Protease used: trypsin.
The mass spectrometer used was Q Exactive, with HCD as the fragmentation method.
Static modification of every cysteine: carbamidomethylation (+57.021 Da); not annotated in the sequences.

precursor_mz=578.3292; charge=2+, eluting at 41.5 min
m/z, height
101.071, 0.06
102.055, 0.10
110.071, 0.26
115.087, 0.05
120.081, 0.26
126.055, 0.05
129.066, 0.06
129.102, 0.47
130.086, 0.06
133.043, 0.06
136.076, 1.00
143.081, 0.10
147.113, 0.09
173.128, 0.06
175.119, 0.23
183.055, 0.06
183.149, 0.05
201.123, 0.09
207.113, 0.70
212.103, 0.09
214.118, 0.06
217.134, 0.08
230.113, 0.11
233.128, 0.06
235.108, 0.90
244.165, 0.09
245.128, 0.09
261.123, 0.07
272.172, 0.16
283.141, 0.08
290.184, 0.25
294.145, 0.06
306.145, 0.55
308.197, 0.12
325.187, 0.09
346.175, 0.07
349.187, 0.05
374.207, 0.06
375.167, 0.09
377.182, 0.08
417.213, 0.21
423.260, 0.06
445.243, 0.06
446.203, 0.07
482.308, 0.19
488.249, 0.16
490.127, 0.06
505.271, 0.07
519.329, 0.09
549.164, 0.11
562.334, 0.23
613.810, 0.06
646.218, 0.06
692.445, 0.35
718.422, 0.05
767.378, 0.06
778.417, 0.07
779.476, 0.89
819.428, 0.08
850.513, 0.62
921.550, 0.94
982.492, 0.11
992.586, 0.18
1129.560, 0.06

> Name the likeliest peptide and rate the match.
YAAASLPPLPR
Confidence in the match: almost certain
Runners-up: none found

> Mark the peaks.
115.087: internal-AA-CO
136.076: immonium Y
143.081: internal-AA
173.128: internal-SL-CO
175.119: y1
201.123: internal-SL
207.113: a2
212.103: internal-AAS-H2O
214.118: internal-AAA
230.113: internal-AAS
235.108: b2
272.172: y2
290.184: y5++
306.145: b3
308.197: internal-LPP
349.187: a4
377.182: b4
446.203: b5-H2O
482.308: y4
562.334: y5-NH3
692.445: y6
779.476: y7
850.513: y8
921.550: y9
992.586: y10

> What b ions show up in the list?
b2, b3 and b4.

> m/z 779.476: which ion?
Identity of m/z 779.476: y7 - the last 7 residues (SLPPLPR), charge 1+.

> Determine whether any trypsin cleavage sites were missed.
Zero.